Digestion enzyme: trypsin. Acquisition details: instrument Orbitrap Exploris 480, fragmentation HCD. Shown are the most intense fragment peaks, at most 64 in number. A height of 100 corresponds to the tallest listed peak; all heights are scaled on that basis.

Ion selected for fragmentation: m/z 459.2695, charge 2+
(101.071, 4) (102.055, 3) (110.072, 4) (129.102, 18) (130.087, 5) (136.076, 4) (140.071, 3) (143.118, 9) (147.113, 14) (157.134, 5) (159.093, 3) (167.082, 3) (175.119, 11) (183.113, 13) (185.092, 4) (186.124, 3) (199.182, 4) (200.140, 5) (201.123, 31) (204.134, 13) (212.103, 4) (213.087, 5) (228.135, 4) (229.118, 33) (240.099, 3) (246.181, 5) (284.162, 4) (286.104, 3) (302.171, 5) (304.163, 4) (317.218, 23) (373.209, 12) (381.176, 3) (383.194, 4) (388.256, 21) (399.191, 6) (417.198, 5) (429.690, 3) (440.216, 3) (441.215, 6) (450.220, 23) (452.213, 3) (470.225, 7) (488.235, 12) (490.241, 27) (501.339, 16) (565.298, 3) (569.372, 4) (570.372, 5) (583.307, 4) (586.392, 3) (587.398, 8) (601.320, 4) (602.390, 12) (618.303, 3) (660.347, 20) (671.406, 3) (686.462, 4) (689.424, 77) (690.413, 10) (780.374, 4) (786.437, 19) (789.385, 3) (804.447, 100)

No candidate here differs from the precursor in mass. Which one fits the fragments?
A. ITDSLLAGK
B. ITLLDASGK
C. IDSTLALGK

The answer is IDSTLALGK, option C.

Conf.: 0.99
Annotation: [(147.113, "y1"), (204.134, "y2"), (317.218, "y3"), (388.256, "y4"), (501.339, "y5"), (602.390, "y6"), (689.424, "y7"), (804.447, "y8"), (229.118, "b2"), (417.198, "b4"), (601.320, "b6"), (129.102, "y1-H2O"), (130.087, "y1-NH3"), (186.124, "y2-H2O"), (671.406, "y7-H2O"), (786.437, "y8-H2O"), (399.191, "b4-H2O"), (583.307, "b6-H2O"), (201.123, "a2"), (284.162, "int STL-H2O"), (302.171, "int STL"), (373.209, "int STLA")]